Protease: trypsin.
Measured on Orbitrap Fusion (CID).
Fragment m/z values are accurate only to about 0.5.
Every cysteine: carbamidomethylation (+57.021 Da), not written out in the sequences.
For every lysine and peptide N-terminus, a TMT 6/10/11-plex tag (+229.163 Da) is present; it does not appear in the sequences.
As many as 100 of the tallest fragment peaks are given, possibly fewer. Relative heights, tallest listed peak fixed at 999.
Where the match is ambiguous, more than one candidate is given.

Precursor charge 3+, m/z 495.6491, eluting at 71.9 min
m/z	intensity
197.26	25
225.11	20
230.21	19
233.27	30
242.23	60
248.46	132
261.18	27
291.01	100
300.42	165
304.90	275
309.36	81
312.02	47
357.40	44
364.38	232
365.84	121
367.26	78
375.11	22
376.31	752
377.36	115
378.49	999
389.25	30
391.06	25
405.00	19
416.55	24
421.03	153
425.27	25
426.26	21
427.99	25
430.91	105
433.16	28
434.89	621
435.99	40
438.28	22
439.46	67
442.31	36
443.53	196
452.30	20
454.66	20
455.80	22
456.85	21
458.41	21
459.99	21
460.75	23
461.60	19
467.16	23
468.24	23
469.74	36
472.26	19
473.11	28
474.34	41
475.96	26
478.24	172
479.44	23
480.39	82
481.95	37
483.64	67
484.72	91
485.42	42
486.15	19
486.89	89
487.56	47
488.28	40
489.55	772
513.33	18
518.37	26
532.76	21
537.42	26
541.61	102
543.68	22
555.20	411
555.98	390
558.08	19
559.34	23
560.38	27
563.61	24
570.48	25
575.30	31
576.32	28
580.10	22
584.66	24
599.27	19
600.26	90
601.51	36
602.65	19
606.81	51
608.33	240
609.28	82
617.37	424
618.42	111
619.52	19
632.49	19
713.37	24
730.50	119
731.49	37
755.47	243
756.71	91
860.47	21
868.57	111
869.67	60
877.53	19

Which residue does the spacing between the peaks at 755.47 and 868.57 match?
With a residue mass of 113.08, leucine or isoleucine (L/I) matches the gap of 113.10.

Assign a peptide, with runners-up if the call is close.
{"HQLFLQLK": "near certain, 99%"}

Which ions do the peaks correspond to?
[(376.31, "y1+"), (617.37, "y3+"), (309.36, "y3++"), (730.50, "y4+"), (365.84, "y4++"), (367.26, "b1+"), (248.46, "b2++"), (608.33, "b3+"), (304.90, "b3++"), (755.47, "b4+"), (378.49, "b4++"), (868.57, "b5+"), (434.89, "b5++"), (555.20, "b7++"), (478.24, "b2-NH3+"), (377.36, "y1+ iso1"), (609.28, "b3+ iso1"), (618.42, "y3+ iso1"), (731.49, "y4+ iso1"), (869.67, "b5+ iso1")]